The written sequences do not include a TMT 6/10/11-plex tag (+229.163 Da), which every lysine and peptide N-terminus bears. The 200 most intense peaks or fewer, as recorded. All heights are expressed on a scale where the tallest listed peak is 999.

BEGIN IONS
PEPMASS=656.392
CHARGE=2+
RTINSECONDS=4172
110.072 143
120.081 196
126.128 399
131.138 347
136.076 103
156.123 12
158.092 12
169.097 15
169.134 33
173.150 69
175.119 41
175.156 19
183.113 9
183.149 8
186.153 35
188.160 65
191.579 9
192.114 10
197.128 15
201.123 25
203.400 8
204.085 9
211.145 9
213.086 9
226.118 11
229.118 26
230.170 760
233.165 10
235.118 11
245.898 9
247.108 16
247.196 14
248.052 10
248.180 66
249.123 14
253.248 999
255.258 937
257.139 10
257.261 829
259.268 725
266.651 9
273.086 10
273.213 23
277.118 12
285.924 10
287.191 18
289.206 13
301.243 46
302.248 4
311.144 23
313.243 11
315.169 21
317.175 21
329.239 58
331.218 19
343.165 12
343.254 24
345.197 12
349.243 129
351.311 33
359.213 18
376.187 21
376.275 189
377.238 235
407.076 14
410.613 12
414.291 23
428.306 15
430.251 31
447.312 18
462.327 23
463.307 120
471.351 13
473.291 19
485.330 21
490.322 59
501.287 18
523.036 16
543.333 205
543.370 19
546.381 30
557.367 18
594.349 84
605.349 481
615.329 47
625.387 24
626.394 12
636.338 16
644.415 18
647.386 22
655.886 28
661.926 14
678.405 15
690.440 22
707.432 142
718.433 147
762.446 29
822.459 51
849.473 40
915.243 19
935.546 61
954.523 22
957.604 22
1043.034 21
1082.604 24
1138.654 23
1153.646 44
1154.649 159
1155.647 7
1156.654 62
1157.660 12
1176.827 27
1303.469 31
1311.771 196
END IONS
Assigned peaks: 120.081 F immonium, 126.128 reporter ion, 131.138 reporter ion, 230.170 whole tag, 349.243 a1, 376.275 y1, 377.238 b1, 462.327 a2, 463.307 y2, 490.322 b2, 594.349 y3, 605.349 b3, 647.386 precursor-18^2+, 690.440 a4, 707.432 y4, 718.433 b4, 822.459 y5, 849.473 b5, 935.546 y6, 1311.771 precursor
Leading candidate: FLDLMSK, firm
Mods: only the fixed ones | Monoisotopic mass: 1310.7674 Da | Explained intensity: 39% | Cleavages seen: 6 of 6 | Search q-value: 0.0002 | Organism: Pisum sativum | Observed mass: 1310.769 Da | Residues the ladder does not order: none

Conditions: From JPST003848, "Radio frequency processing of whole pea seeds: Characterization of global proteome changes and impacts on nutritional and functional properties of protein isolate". Organism: Lathyrus oleraceus subsp. oleraceus. Digest: trypsin. Run on Q Exactive.